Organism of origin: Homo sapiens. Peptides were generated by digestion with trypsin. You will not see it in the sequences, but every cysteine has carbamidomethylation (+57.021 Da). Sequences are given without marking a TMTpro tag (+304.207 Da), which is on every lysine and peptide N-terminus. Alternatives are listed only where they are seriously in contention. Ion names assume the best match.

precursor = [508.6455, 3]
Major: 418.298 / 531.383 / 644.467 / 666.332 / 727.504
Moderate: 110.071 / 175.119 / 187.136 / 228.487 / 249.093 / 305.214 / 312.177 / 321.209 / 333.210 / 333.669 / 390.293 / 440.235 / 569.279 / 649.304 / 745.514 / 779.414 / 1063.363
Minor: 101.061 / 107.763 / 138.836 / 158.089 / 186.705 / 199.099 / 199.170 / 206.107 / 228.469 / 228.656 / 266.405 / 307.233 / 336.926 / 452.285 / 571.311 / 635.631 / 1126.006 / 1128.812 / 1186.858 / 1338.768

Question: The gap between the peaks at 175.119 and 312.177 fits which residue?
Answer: Taking the difference yields 137.058, in agreement with histidine (H), residue mass 137.059.

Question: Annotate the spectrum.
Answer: 175.12 -> y1 | 312.18 -> y2 | 440.24 -> y3 | 569.28 -> y4 | 666.33 -> y5 | 333.67 -> y5++ | 779.41 -> y6 | 418.30 -> b1 | 531.38 -> b2 | 644.47 -> b3 | 745.51 -> b4 | 649.30 -> y5-NH3 | 727.50 -> b4-H2O | 110.07 -> immonium H | 305.21 -> whole tag

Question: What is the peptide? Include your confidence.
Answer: ILLTLPEQHR
Confidence in the match: 99%

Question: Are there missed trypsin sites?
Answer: No, none.

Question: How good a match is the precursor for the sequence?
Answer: m/z calculated: 508.6458. Resulting error: -0.6 ppm.